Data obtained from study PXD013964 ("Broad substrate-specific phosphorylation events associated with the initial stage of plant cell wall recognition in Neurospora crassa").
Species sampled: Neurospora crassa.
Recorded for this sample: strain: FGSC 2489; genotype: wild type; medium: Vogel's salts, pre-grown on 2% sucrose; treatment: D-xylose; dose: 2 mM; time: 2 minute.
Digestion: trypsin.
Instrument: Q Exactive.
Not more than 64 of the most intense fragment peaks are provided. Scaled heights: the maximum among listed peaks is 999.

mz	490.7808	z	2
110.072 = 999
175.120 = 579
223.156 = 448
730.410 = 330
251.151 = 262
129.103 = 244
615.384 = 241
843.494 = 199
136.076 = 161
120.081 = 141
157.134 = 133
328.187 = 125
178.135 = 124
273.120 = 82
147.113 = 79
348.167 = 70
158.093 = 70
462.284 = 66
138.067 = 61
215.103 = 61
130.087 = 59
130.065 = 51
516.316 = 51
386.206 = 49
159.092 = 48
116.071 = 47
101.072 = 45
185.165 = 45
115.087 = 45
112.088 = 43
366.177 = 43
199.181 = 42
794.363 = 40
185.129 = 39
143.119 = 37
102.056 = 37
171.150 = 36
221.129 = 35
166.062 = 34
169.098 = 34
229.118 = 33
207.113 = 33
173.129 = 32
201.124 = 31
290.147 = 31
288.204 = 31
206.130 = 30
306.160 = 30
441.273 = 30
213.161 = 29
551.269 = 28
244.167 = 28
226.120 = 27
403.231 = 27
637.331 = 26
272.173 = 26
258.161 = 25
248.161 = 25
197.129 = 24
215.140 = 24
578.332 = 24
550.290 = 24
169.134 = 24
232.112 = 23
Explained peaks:
110.072: immonium H
175.120: y1
223.156: a2
730.410: y6
251.151: b2
615.384: y5
843.494: y7
328.187: internal LDV
273.120: y2-NH3
348.167: b3-H2O
158.093: y1-NH3
215.103: internal DV
516.316: y4
386.206: y3-NH3
185.165: internal VL-CO
112.088: immonium R-NH3
366.177: b3
229.118: internal LD
201.124: internal LD-CO
290.147: y2
441.273: internal LDVL
213.161: internal VL
403.231: y3
578.332: b5
Call: HLDVLIDR [almost certain, 99%]
Mods: none
Mass error: +2.0 ppm
Explained intensity: 65%
Bond coverage: 7 of 7
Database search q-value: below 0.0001
Measured neutral mass: 979.547 Da
Order not shown by the fragments: none